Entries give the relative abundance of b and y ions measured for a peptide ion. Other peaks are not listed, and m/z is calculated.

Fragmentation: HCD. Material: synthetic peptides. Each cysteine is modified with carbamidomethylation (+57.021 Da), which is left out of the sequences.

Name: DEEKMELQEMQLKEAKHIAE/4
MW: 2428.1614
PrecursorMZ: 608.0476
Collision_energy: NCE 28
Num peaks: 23
148.060 55 y1
219.098 9 y2
245.077 41 b2
381.652 5 b6++
438.194 5 b7++
469.241 9 y4
556.631 9 y14+++
583.830 9 y10++
597.336 5 y5
643.325 9 y16+++
649.350 36 y11++
668.373 9 y6
686.024 14 y17+++
713.872 100 y12++
729.038 45 y18+++
761.377 18 b19+++
762.297 45 b6
777.901 50 y13++
797.415 18 y7
834.443 9 y14++
875.382 23 b7
898.964 9 y15++
964.484 9 y16++

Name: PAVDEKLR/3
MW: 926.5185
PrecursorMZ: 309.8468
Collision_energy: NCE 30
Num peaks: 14
169.097 55 b2
175.119 67 y1
208.653 4 y3++
268.166 12 b3
273.174 6 y4++
288.203 100 y2
330.687 12 y5++
380.222 9 y6++
383.193 26 b4
415.740 4 y7++
416.298 29 y3
545.341 24 y4
660.367 71 y5
759.436 4 y6

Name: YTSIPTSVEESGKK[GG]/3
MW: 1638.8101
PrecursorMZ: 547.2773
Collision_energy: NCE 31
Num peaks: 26
261.156 12 y1
265.118 22 b2
267.156 2 y4++
331.677 1 y5++
352.150 8 b3
389.251 7 y2
396.198 1 y6++
445.733 2 y7++
446.272 18 y3
465.234 8 b4
489.249 2 y8++
533.304 37 y4
539.772 1 y9++
588.299 100 y10++
644.841 5 y11++
662.347 34 y5
663.335 8 b6
738.881 1 y13++
750.367 4 b7
791.389 46 y6
849.435 1 b8
890.458 11 y7
977.490 21 y8
978.478 7 b9
1078.537 8 y9
1175.590 11 y10